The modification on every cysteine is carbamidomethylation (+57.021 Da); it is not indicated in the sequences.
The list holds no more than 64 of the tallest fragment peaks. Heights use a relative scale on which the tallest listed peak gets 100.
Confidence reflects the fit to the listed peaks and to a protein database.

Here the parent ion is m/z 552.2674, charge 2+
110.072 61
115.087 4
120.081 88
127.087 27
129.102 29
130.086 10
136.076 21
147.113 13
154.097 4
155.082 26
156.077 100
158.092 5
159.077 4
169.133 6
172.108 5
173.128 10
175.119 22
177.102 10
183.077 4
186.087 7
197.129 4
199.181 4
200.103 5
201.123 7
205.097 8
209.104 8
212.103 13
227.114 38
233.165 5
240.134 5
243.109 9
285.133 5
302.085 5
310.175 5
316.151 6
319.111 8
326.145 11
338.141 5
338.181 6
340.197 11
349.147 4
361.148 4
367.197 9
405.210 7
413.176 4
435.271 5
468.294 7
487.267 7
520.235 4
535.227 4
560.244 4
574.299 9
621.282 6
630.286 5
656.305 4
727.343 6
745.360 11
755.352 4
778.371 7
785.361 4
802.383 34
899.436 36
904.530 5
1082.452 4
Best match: FGPGGNSFLAH
Match confidence: secure
PTMs: none; Chemical formula: C51H70N14O14; Explained intensity: 62%; Backbone bonds with an ion: 8 of 10
Annotated peaks: 110.072 = Imm-H, 120.081 = Imm-F, 127.087 = int GP-CO, 155.082 = int GP, 156.077 = y1, 177.102 = a2, 205.097 = b2, 209.104 = y2-H2O, 212.103 = int GPG, 227.114 = y2, 326.145 = int PGGN, 340.197 = y3, 413.176 = int PGGNS, 487.267 = y4, 560.244 = int PGGNSF, 574.299 = y5, 745.360 = y7, 785.361 = y8-NH3, 802.383 = y8, 899.436 = y9

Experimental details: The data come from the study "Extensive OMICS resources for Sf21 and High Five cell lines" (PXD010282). The study covers Spodoptera frugiperda and Trichoplusia ni. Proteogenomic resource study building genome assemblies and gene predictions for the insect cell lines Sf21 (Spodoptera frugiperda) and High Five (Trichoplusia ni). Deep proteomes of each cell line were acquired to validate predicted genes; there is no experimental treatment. Experimental condition: strain: Sf21; material: cells; extract: tryptic peptides, high pH reversed-phase prefractionated; method: MaxQuant Andromeda peak list, HCD FTMS. Proteolysis: trypsin. Where isotope peaks gave a fragment's charge, it was converted to its singly charged m/z.